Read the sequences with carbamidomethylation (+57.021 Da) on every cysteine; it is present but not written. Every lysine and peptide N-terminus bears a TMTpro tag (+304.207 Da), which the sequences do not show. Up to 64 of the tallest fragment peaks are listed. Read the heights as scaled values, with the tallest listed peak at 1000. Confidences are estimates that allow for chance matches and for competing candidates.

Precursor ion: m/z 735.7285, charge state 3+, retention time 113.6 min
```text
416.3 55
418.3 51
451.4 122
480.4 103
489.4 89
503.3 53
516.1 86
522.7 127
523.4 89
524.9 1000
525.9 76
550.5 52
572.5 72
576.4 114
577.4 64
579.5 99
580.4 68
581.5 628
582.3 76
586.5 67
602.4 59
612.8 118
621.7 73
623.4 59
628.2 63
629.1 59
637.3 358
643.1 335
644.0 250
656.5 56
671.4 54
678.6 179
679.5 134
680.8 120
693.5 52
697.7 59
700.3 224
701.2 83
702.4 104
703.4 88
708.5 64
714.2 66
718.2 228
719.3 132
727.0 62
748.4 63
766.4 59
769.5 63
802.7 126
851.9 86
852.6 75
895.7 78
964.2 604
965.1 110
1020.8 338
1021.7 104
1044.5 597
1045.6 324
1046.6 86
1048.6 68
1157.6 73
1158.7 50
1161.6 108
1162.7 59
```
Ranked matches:
1. ISGWTQALPDMVVSHLF (confidence 0.99)
PTMs: only the fixed ones
Elemental formula: C96[13C]7H158N22[15N]2O27S
Intensity explained: 53%
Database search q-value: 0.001
From protein: Protein NDRG1 (NDRG1, Q92597)
Position in protein: 180-196
Neutral mass: 2204.164 Da
Cleavage: one end was not made by the enzyme
Explained peaks: 416.3 y3, 503.3 y4, 602.4 y5, 1044.5 y9, 522.7 y9++, 1157.6 y10, 579.5 y10++, 418.3 b1, 748.4 b4, 489.4 b6++, 1048.6 b7, 524.9 b7++, 1161.6 b8, 581.5 b8++, 802.7 b12++, 851.9 b13++, 895.7 b14++, 964.2 b15++, 1020.8 b16++, 678.6 b10-H2O++ or y12++, 1045.6 y9 isotope, 1158.7 y10 isotope, 1162.7 b8 isotope

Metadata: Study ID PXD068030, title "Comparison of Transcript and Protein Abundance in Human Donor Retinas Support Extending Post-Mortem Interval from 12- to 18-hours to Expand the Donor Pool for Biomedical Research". Species sampled: Homo sapiens. Experimental condition: material: retina (macular punch inferior to fovea); mixed in multiplex: post-mortem interval 12 h and 18 h, 7 donors; fraction: high pH fraction 33% acetonitrile. Digestion of the proteins employed trypsin. Tandem mass spectra were obtained on Orbitrap Eclipse by means of CID fragmentation. MS2 resolution: low (0.5 m/z tolerance).